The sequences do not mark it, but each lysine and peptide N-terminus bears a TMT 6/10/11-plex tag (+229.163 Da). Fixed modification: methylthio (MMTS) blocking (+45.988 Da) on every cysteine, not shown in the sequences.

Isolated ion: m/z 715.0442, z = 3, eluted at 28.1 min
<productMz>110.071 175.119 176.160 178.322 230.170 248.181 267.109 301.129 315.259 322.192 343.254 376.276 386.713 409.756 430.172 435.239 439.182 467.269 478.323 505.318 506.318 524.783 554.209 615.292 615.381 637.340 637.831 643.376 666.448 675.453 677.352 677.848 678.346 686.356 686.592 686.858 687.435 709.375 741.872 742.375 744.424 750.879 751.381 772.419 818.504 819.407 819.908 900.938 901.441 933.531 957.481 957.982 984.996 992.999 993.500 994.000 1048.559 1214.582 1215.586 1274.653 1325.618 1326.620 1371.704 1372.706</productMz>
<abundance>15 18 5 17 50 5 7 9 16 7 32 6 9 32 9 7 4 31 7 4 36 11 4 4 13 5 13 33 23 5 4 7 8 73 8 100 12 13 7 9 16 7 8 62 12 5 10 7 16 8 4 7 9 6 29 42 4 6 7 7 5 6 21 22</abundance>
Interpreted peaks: y_1+ (175.119) | y_5+ (818.504) | y_5++ (409.756) | y_6+ (933.531) | y_6++ (467.269) | y_7+ (1048.559) | y_7++ (524.783) | y_9+ (1274.653) | y_9++ (637.831) | y_10+ (1371.704) | y_10++ (686.356) | y_11++ (750.879) | y_12++ (819.407) | y_13++ (900.938) | b_1+ (343.254) | b_2+ (506.318) | b_3+ (643.376) | b_3++ (322.192) | b_4+ (772.419) | b_4++ (386.713) | b_5++ (435.239) | b_9+ (1325.618) | y_10-H2O++ (677.352) | y_10-NH3++ (677.848) | y_11-H2O++ (741.872) | a_1+ (315.259) | a_2+ (478.323) | a_3+ (615.381) | a_4+ (744.424) | precursor-NH3+++ (709.375) | int HE (267.109) | int YH (301.129) | int YHE (430.172) | int PPED (439.182) | int PPEDD (554.209) | immonium H (110.071) | whole tag (230.170) | y_10-NH3++ M+1 (678.346) | y_10++ M+1 (686.858) | y_11-H2O++ M+1 (742.375) | y_11++ M+1 (751.381) | y_12++ M+1 (819.908) | b_9+ M+1 (1326.620) | y_10+ M+1 (1372.706)
Matches: {"LYHEPPEDDKASQR": "confident, 99%"}
PTMs: only the fixed ones
Chemical formula: C88[13C]8H149N23[15N]2O30
Backbone bonds with an ion: 9 of 13
Protein: Calsequestrin-1 (Casq1, O09165)
Location: 70-83
Precursor neutral mass: 2142.111 Da

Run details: Sample source (organism): Mus musculus. Tissue proteins extracted, trypsin digested, TMT 10-plex labeled and pooled; acetyl-lysine immunoaffinity enrichment, then TiO2 phosphopeptide enrichment of flow-through; 2D nanoLC-MS/MS on Dionex UltiMate 3000 with Orbitrap Fusion Lumos, MS2 quantification. Protease used: trypsin. Note that the instrument was Orbitrap Fusion Lumos.